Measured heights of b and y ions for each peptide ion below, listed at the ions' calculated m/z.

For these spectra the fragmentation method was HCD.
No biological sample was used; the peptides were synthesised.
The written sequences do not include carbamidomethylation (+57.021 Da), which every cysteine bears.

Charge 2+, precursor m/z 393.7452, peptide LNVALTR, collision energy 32
175.119 380 y1
228.134 649 b2
276.167 160 y2
327.203 50 b3
389.251 549 y3
398.240 20 b4
460.288 999 y4
559.356 929 y5
673.399 639 y6

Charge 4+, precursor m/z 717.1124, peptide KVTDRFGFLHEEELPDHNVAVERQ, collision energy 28
147.076 176 y1
303.178 59 y2
432.220 118 y3
476.752 294 y8++
531.289 235 y4
582.791 235 y10++
601.327 294 b10++
602.326 999 y5
639.333 176 y11++
665.849 176 b11++
684.338 294 b17+++
701.394 529 y6
703.855 59 y12++
722.352 823 b18+++
730.370 118 b12++
755.375 235 b19+++
756.034 176 y19+++
768.376 118 y13++
779.054 59 b20+++
794.891 235 b13++
815.437 411 y7
832.897 176 y14++
851.433 235 b14++
880.093 235 y22+++
901.427 118 y15++
913.116 118 y23+++
957.473 353 b16++
957.969 353 y16++
1064.589 118 b9
1164.576 118 y10

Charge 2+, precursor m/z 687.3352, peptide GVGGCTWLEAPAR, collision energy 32
157.097 230 b2
175.119 130 y1
214.119 70 b3
246.156 30 y2
271.140 80 b4
343.209 629 y3
414.246 879 y4
421.730 10 y7++
431.171 50 b5
532.218 30 b6
543.289 889 y5
552.269 20 y9++
609.290 30 y11++
656.373 999 y6
718.298 20 b7
831.382 10 b8
842.452 769 y7
943.500 589 y8
1103.530 150 y9
1160.552 100 y10
1199.551 20 b12
1217.573 420 y11

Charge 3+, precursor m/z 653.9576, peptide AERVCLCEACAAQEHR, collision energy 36
175.119 370 y1
201.087 40 b2
308.647 80 b5++
312.178 519 y2
320.662 80 y5++
356.180 80 y6++
357.188 130 b3
365.189 110 b6++
436.196 140 y7++
441.220 230 y3
445.205 130 b7++
456.257 80 b4
509.726 140 b8++
545.244 80 b9++
569.279 440 y4
616.287 480 b5
640.316 869 y5
711.353 999 y6
729.371 599 b6
871.384 949 y7
889.402 350 b7
942.421 450 y8
1018.444 649 b8
1071.464 210 y9
1089.482 470 b9
1231.494 40 y10
1249.512 40 b10

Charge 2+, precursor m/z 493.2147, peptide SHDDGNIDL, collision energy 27
132.102 430 y1
225.098 80 b2
247.129 480 y2
313.612 40 b6++
340.125 60 b3
455.152 60 b4
512.174 80 b5
626.216 999 b6
739.301 440 b7
854.328 450 b8

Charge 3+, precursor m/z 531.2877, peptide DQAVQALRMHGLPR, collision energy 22
244.093 363 b2
315.130 182 b3
525.803 182 y9++
589.832 545 y10++
639.367 454 y11++
674.885 999 y12++